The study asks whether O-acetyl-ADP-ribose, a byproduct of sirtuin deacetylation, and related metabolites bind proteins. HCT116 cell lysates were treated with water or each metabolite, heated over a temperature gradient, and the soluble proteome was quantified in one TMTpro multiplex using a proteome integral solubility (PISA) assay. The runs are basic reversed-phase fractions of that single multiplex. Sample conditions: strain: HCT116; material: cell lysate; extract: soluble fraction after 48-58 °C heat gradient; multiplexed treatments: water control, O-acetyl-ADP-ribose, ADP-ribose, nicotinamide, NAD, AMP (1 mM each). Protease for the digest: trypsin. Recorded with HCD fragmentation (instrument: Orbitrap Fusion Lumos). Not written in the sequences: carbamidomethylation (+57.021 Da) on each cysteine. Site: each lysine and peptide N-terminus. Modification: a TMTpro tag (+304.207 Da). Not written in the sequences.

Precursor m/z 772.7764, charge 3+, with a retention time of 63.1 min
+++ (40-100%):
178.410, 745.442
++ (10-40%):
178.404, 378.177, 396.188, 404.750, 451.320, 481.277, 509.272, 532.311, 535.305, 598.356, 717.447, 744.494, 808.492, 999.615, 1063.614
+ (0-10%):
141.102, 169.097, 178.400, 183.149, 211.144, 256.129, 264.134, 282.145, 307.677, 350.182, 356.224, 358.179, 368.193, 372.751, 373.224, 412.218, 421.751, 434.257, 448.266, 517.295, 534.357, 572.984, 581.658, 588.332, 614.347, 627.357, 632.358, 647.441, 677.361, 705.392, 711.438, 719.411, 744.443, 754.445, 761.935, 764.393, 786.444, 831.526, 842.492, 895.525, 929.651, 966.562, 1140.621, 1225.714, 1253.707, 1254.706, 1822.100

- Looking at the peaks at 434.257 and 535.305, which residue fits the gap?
  The interval measures 101.048 and matches threonine (T), residue mass 101.048.

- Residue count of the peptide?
  16 residues.

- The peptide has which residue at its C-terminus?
  K = lysine.

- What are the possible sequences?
  * ETPLPPSNLPASPLM[Oxidation]K [0.99]

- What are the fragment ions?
  141.102 (internal PA-CO), 169.097 (internal PA), 183.149 (internal PL-CO), 211.144 (internal PL), 256.129 (internal PAS), 264.134 (internal PPS-H2O), 282.145 (internal PPS), 356.224 (y3^2+), 358.179 (internal PLM[Oxidation]), 372.751 (y4-CH4SO^2+), 396.188 (internal PPSN), 404.750 (y4^2+), 412.218 (internal PSNL), 434.257 (b1), 448.266 (y5^2+), 451.320 (y1), 509.272 (internal PPSNL), 517.295 (b2-H2O), 532.311 (y7^2+), 534.357 (y2-CH4SO), 535.305 (b2), 598.356 (y2), 614.347 (b3-H2O), 632.358 (b3), 647.441 (y3-CH4SO), 711.438 (y3), 717.447 (a4), 744.494 (y4-CH4SO), 745.442 (b4), 754.445 (y12-CH4SO^2+), 786.444 (y12^2+), 808.492 (y4), 831.526 (y5-CH4SO), 842.492 (b5), 895.525 (y5), 966.562 (y6), 999.615 (y7-CH4SO), 1063.614 (y7), 1140.621 (b8), 1225.714 (a9), 1253.707 (b9), 1254.706 (b9 M+1)

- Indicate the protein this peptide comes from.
  E3 ubiquitin-protein ligase TRIM13 (TRIM13, O60858), residues 264 to 279.

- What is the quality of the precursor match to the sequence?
  The expected m/z is 772.7758, making the error +0.8 ppm.